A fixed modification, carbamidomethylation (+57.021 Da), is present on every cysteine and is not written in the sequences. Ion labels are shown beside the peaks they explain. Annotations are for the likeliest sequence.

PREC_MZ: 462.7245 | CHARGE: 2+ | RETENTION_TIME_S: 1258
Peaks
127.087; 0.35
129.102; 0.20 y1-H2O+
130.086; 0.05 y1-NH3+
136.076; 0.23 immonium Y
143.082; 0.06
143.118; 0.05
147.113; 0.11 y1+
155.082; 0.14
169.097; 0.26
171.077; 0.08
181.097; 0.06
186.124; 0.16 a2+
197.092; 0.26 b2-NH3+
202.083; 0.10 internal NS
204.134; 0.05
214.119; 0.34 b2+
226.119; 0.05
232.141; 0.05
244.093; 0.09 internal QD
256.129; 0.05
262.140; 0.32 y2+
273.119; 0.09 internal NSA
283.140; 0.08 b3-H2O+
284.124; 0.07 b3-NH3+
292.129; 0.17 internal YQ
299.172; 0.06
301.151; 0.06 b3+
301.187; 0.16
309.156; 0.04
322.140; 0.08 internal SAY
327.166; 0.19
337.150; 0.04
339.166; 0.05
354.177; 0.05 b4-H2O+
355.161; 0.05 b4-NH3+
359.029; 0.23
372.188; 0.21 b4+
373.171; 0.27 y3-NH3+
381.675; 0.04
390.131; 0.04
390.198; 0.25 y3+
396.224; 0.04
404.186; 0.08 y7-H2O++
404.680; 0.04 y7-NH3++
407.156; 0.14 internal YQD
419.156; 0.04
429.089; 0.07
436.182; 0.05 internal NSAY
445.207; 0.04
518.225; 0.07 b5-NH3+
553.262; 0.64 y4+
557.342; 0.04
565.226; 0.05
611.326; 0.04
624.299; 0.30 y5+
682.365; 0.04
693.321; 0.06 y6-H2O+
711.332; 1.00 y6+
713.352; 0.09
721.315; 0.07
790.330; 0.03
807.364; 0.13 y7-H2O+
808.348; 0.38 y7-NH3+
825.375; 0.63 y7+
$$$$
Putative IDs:
* VNSAYQDK 0.99
Mods: none; Bond coverage: 7 of 7; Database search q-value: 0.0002; Species: Homo sapiens; Observed mass: 923.434 Da; Order taken from the database: none

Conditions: The sample was taken from Homo sapiens. Experimental condition: material: intervertebral disc; extract: 4M guanidine hydrochloride extract, tryptic peptides; fraction: high pH reversed-phase fraction 2. The digestion used trypsin. MS instrument: Orbitrap Fusion Lumos | fragmentation: HCD.